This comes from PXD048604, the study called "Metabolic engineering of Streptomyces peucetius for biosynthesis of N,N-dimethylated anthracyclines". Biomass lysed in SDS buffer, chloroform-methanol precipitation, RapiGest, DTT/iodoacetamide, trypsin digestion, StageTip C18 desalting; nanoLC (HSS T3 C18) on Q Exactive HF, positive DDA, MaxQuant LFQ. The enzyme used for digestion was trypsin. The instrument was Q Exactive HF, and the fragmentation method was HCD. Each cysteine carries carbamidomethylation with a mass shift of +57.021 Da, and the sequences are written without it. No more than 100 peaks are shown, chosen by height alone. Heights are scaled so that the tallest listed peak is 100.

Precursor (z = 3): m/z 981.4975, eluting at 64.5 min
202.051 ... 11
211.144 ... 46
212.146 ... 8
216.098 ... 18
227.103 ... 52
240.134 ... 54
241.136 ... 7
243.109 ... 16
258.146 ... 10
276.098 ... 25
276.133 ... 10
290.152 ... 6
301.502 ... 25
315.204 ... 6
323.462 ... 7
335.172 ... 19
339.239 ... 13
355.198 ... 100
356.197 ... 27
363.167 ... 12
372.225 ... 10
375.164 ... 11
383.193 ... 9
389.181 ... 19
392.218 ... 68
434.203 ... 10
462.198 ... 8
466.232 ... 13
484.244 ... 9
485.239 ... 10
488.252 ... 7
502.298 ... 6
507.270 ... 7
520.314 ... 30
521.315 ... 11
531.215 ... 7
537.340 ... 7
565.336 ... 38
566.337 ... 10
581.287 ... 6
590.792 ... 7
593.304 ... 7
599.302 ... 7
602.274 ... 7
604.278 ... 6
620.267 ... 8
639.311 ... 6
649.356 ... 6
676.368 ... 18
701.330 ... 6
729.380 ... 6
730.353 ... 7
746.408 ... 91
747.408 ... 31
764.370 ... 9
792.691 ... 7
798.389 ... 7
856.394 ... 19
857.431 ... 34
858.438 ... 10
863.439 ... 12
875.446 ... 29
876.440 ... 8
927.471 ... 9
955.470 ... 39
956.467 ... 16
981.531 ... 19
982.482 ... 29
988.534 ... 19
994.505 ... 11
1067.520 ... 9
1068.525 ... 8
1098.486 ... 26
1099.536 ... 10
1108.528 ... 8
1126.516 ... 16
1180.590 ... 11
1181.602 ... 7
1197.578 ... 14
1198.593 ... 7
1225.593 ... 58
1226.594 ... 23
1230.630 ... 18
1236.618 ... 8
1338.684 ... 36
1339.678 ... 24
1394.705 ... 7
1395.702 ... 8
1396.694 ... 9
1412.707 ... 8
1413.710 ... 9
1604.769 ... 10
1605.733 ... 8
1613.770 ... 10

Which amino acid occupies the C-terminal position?
The residue is tyrosine (Y).

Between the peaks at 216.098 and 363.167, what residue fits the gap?
The two peaks differ by 147.069; this matches phenylalanine (F), residue mass 147.068.

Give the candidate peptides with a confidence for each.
{"SAGFADAVHVGGGVIGW(diox)VNQIEPEKPIY": "90%"}

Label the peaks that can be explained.
211.14 int PI, 212.15 int PI M+1, 216.10 b3, 227.10 int EP, 240.13 int EK-H2O, 241.14 int EK-H2O M+1, 243.11 int NQ, 258.15 int EK, 276.10 int GW(diox), 276.13 int AGF, 335.17 a4, 339.24 int KPI, 355.20 int PEK, 363.17 b4, 375.16 int GW(diox)V, 389.18 int IGW(diox), 392.22 y3, 434.20 b5, 485.24 int NQIE, 488.25 int VIGW(diox), 520.31 y4, 521.32 y4 M+1, 531.22 b6-H2O, 565.34 int PEKPI, 566.34 int PEKPI M+1, 620.27 b7, 649.36 y5, 701.33 b8-H2O, 729.38 y6-NH3, 746.41 y6, 747.41 y6 M+1, 798.39 b17-H2O 2+, 856.39 b9, 857.43 y7-H2O, 858.44 y7-H2O M+1, 875.45 y7, 927.47 a10, 955.47 b10, 956.47 b10 M+1, 988.53 y8, 994.51 y18 2+, 1108.53 b13-H2O, 1126.52 b13, 1225.59 b14, 1226.59 b14 M+1, 1230.63 y10, 1338.68 b15, 1339.68 b15 M+1, 1395.70 b16, 1396.69 b16 M+1, 1613.77 b17

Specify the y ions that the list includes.
y3, y4, y5, y6, y7, y8, y10 and y18.

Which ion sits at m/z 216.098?
Peak m/z 216.098 -> b3: the first 3 residues (SAG), charge 1+.